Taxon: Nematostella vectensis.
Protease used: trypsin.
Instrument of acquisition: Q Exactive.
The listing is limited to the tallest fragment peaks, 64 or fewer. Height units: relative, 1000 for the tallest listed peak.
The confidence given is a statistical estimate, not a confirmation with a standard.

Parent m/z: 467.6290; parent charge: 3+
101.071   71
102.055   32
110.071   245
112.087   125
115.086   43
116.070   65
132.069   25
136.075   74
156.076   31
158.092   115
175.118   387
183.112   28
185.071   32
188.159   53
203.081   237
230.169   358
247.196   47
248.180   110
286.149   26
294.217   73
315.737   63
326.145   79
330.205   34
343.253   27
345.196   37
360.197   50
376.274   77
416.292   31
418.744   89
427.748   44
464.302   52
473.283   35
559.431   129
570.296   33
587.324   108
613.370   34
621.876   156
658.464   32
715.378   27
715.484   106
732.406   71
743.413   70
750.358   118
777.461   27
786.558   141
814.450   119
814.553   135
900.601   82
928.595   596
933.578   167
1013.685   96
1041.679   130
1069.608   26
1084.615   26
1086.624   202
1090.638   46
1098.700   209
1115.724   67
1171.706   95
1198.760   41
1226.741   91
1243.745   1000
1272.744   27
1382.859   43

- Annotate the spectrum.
  y1 = 175.118, y3 = 360.197, y4 = 473.283, y5 = 587.324, y7 = 743.413, y8 = 814.450, b1²⁺ = 294.217, b2 = 658.464, b3 = 715.484, b4 = 814.553, b5 = 928.595, b6 = 1041.679, b7 = 1098.700, y1-NH3 = 158.092, y2-NH3 = 286.149, y5-NH3 = 570.296, a1 = 559.431, a4 = 786.558, a5 = 900.601, a6 = 1013.685, imm Q = 101.071, imm R-NH3 = 112.087, tag ion = 230.169

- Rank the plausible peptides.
  [TMT6plex]-K[TMT6plex]AGVNLGQR
P(correct): 0.99

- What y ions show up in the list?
  y1, y3, y4, y5, y7 and y8.

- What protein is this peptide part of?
  Metalloendopeptidase (NEMVEDRAFT_v1g124608, A7SNB7), residues 140 to 148.